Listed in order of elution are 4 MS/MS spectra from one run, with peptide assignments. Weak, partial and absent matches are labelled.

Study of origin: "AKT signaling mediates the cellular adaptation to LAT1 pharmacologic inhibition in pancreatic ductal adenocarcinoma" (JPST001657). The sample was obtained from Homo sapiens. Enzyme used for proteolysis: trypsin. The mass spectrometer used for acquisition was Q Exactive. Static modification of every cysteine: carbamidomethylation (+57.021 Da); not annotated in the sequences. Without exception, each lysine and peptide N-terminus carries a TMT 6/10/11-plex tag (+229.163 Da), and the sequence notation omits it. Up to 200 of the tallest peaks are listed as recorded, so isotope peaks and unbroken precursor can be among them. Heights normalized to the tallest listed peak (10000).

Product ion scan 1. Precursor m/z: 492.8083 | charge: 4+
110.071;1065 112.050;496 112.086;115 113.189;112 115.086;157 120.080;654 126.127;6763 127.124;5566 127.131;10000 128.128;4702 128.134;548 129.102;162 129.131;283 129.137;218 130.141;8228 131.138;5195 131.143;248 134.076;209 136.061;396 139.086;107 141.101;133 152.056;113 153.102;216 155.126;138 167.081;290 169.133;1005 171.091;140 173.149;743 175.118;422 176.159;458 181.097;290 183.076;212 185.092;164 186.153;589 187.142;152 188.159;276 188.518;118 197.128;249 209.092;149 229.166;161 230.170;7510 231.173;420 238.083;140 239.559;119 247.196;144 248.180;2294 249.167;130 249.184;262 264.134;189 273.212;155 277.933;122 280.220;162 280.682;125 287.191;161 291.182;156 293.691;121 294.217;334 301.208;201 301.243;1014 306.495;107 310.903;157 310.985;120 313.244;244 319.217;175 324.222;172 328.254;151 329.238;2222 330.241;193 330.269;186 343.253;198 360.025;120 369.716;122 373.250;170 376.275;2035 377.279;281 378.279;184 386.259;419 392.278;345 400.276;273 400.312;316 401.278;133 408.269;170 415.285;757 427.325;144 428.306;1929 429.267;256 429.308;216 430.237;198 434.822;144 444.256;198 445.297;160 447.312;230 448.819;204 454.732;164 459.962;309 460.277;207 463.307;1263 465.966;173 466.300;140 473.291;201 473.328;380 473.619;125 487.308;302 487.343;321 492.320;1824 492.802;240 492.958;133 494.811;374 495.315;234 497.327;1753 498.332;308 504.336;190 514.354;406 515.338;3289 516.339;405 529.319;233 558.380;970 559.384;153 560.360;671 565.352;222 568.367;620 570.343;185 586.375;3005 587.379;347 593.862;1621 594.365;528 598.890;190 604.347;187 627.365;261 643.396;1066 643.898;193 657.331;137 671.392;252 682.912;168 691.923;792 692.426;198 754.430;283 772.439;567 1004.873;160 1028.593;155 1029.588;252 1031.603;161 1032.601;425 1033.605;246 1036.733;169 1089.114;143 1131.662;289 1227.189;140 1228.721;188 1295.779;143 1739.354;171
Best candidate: VVSAPVGKET(-18.01)PSK - 90%
Residues whose order the peaks leave open: none
Peak labels:
reporter	126.127
reporter	127.124
reporter	127.131
reporter	128.128
reporter	128.134
reporter	129.131
reporter	129.137
reporter	130.141
reporter	131.138
reporter	131.143
internal-T(-18.01)P-CO	153.102
internal-PS-H2O	167.081
internal-PV-CO	169.133
internal-T(-18.01)P	181.097
internal-PS	185.092
internal-PV	197.128
whole tag	230.170
whole tag+i	231.173
y(3)(2+)	280.682
a(1)	301.243
b(1)	329.238
b(1)+i	330.241
y(1)	376.275
y(1)+i	377.279
a(2)	400.312
internal-GK	415.285
b(2)	428.306
y(8)(3+)	429.267
b(2)+i	429.308
y(2)-H2O	445.297
y(2)	463.307
internal-KE	487.308
a(3)	487.343
b(3)-H2O	497.327
b(3)-H2O+i	498.332
internal-VGK	514.354
b(3)	515.338
b(3)+i	516.339
a(4)	558.380
a(4)+i	559.384
y(3)	560.360
y(6)(2+)	565.352
b(4)-H2O	568.367
internal-KET(-18.01)	570.343
b(4)	586.375
b(4)+i	587.379
y(7)(2+)	593.862
y(7)(2+)+i	594.365
b(8)(2+)	598.890
internal-GKET(-18.01)	627.365
y(4)	643.396
y(9)-H2O(2+)	682.912
y(9)(2+)	691.923
y(9)(2+)+i	692.426
y(5)-H2O	754.430
y(5)	772.439

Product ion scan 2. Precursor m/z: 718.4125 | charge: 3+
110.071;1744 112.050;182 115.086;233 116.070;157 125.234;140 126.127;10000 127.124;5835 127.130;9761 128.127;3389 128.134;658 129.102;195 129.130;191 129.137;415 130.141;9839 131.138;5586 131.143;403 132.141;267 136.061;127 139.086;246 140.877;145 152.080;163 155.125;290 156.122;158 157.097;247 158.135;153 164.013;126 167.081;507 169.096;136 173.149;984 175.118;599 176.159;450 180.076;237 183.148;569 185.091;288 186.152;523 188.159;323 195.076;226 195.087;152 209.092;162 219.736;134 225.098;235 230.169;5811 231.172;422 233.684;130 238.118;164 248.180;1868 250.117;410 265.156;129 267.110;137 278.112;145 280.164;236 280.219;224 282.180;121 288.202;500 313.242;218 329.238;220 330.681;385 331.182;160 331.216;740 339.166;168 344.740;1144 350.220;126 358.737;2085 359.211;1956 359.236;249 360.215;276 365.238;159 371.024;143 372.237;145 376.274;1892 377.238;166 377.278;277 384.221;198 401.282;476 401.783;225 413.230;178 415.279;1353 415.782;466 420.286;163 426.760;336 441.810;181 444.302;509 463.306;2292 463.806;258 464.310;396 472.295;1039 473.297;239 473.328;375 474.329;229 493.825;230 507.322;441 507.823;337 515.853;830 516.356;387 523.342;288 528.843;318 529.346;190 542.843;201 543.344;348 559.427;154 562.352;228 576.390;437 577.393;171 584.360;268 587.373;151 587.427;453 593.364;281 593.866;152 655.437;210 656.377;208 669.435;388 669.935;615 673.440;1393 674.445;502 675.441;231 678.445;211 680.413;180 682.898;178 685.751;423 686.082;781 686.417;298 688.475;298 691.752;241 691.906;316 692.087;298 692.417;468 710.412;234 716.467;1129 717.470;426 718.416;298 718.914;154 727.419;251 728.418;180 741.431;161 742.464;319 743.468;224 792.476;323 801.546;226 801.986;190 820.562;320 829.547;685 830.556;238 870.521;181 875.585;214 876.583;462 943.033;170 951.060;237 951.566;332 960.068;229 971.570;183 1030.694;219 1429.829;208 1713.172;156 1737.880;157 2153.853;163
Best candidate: KEIPSATQS(+79.97)PISK - 98%
Peptide ends: one end was not made by the enzyme; Residues whose order the peaks leave open: P4-S5, Q8-S9
Peak labels:
reporter	126.127
reporter	127.124
reporter	127.130
reporter	128.127
reporter	128.134
reporter	129.130
reporter	129.137
reporter	130.141
reporter	131.138
reporter	131.143
reporter+i	132.141
whole tag	230.169
whole tag+i	231.172
b(2)-NH3(2+)	350.220
b(2)(2+)	358.737
b(2)(2+)+i	359.236
y(1)	376.274
y(1)+i	377.278
b(3)(2+)	415.279
b(3)(2+)+i	415.782
y(2)	463.306
y(2)+i	464.310
b(5)(2+)	507.322
b(5)(2+)+i	507.823
b(6)(2+)	542.843
a(1)	559.427
y(3)	576.390
y(3)+i	577.393
b(7)-H2O(2+)	584.360
b(1)	587.427
b(7)(2+)	593.364
b(7)(2+)+i	593.866
y(4)-H2O	655.437
y(4)	673.440
y(4)+i	674.445
parent-H3PO4(3+)	685.751
parent-H3PO4(3+)+i	686.082
parent-H3PO4(3+)+2i	686.417
a(2)	688.475
b(9)-H3PO4(2+)	691.906
b(2)	716.467
b(2)+i	717.470
y(5)-H3PO4	742.464
y(5)-H3PO4+i	743.468
b(3)	829.547
b(3)+i	830.556
y(6)-H3PO4	870.521
y(7)-H3PO4	971.570

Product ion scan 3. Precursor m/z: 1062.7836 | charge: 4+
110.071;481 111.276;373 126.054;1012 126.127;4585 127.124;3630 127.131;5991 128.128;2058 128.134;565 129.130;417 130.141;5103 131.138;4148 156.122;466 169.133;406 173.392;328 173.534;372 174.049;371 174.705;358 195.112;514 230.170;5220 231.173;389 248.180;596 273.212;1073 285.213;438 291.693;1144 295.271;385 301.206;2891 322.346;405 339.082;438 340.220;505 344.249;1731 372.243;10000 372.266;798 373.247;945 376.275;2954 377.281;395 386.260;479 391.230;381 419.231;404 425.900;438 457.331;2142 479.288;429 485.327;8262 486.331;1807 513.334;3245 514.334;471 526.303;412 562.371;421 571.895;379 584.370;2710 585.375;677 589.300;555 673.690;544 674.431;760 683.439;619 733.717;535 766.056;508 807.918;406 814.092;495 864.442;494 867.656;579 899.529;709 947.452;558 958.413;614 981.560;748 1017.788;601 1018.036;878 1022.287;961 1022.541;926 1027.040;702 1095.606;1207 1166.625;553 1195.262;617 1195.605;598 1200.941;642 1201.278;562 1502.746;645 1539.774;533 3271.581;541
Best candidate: AAIPPPVYEEQDRPRS(+79.97)PTGPSNSFLANM(+15.99)GGTVAHK via the M+2 peak - 30% or AAIPPPVYEEQDRPRSPTGPSNSFLANM(+15.99)GGT(+79.97)VAHK via the M+2 peak - 5% or AAIPPPVYEEQDRPRSPTGPSNS(+79.97)FLANM(+15.99)GGTVAHK via the M+2 peak - 5% or AAIPPPVYEEQDRPRSPTGPS(+79.97)NSFLANM(+15.99)GGTVAHK via the M+2 peak - 5% or other - 55%
These differ only in where the modification sits.
Peak labels (top candidate):
imm(H)	110.071
reporter	126.127
reporter	127.124
reporter	127.131
reporter	128.128
reporter	128.134
reporter	129.130
reporter	130.141
reporter	131.138
internal-PP	195.112
whole tag	230.170
whole tag+i	231.173
a(1)	273.212
b(1)	301.206
a(2)	344.249
b(2)	372.243
b(2)+i	373.247
y(1)	376.275
y(1)+i	377.281
internal-PPPV	391.230
internal-SFLA	419.231
a(3)	457.331
b(3)	485.327
b(3)+i	486.331
y(2)	513.334
y(2)+i	514.334
y(3)	584.370
y(3)+i	585.375
y(4)	683.439
y(8)-CH4SO	981.560
y(9)-CH4SO	1095.606
b(12)	1539.774

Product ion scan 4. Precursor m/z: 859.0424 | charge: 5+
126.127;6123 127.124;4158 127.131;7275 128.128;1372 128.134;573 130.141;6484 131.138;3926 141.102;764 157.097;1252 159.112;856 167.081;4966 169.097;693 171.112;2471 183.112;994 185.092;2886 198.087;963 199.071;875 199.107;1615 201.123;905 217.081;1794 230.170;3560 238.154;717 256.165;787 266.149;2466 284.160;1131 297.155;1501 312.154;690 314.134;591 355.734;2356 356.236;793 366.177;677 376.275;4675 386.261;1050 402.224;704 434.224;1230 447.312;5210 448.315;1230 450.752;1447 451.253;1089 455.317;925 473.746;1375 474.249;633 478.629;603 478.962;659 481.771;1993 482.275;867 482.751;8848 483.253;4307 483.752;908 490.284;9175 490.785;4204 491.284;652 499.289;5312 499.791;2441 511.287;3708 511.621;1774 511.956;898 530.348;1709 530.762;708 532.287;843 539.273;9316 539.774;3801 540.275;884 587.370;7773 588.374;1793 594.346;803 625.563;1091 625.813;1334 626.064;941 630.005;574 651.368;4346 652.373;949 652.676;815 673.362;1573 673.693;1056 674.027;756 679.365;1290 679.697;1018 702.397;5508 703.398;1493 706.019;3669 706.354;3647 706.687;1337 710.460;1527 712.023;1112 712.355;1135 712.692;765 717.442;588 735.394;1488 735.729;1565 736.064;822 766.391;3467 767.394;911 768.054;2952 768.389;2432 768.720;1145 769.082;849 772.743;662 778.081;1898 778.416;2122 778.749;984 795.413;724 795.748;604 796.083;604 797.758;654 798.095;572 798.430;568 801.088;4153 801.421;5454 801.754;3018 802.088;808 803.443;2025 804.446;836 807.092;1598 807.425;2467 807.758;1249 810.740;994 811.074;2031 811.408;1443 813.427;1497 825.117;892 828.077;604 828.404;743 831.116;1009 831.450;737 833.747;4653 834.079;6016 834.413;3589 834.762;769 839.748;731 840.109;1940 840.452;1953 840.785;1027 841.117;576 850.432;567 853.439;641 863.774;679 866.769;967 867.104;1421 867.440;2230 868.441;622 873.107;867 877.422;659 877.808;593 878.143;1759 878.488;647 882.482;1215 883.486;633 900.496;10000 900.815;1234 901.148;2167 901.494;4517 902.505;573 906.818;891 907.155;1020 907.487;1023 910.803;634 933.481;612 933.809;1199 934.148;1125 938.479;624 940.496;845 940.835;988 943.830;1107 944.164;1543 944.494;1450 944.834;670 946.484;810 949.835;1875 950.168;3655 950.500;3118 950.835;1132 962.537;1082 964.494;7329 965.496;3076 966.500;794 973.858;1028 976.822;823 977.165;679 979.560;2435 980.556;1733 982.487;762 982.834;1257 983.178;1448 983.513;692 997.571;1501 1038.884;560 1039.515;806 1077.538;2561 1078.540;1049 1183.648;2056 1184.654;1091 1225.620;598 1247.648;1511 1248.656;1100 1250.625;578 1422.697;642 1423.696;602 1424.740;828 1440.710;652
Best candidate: RRVS(+79.97)GPDPKPGSNCSPAQSVLSEVPSVPTN(+0.98)GM(+15.99)AK - 90%
Residues whose order the peaks leave open: R1-D7, P8-K9, P10-S15, P16-A17, V20-E23, P25-S26
Peak labels:
reporter	126.127
reporter	127.124
reporter	127.131
reporter	128.128
reporter	128.134
reporter	130.141
reporter	131.138
whole tag	230.170
internal-VPS-H2O	266.149
internal-VPS	284.160
internal-PAQ	297.155
internal-PTN(+0.98)	314.134
b(4)-H3PO4(2+)	355.734
b(4)-H3PO4(2+)+i	356.236
y(1)	376.275
y(6)-CH4SO(2+)	402.224
y(6)(2+)	434.224
y(2)	447.312
y(2)+i	448.315
y(7)-CH4SO(2+)	450.752
y(7)-CH4SO(2+)+i	451.253
y(7)-H2O(2+)	473.746
y(7)-H2O(2+)+i	474.249
y(7)(2+)	482.751
internal-PAQSV	483.253
b(7)-H3PO4(2+)	490.284
b(7)-H3PO4(2+)+i	490.785
b(7)-H3PO4(2+)+2i	491.284
b(9)(3+)	511.287
b(9)(3+)+i	511.621
b(9)(3+)+2i	511.956
y(3)-CH4SO	530.348
b(7)-NH3(2+)	530.762
y(8)(2+)	532.287
b(7)(2+)	539.273
b(7)(2+)+i	539.774
b(7)(2+)+2i	540.275
y(4)-CH4SO	587.370
y(4)-CH4SO+i	588.374
y(3)	594.346
y(4)	651.368
y(4)+i	652.373
y(5)-CH4SO	702.397
y(5)-CH4SO+i	703.398
b(4)-H3PO4	710.460
b(15)(3+)	712.023
b(15)(3+)+i	712.355
b(15)(3+)+2i	712.692
b(9)-H3PO4(2+)	717.442
y(5)	766.391
y(5)+i	767.394
b(17)(3+)	768.054
b(17)(3+)+i	768.389
b(17)(3+)+2i	768.720
y(6)-CH4SO	803.443
y(6)-CH4SO+i	804.446
b(18)(3+)	810.740
b(18)(3+)+i	811.074
b(18)(3+)+2i	811.408
b(19)(3+)	839.748
y(7)-CH4SO	900.496
y(7)-CH4SO+i	901.494
y(7)-CH4SO+2i	902.505
y(7)-H2O	946.484
y(7)	964.494
y(7)+i	965.496
y(7)+2i	966.500
b(7)-H3PO4	979.560
b(7)-H3PO4+i	980.556
b(23)(3+)	982.487
b(7)	1077.538
b(7)+i	1078.540
y(10)-CH4SO	1183.648
y(10)-CH4SO+i	1184.654
y(10)	1247.648
y(10)+i	1248.656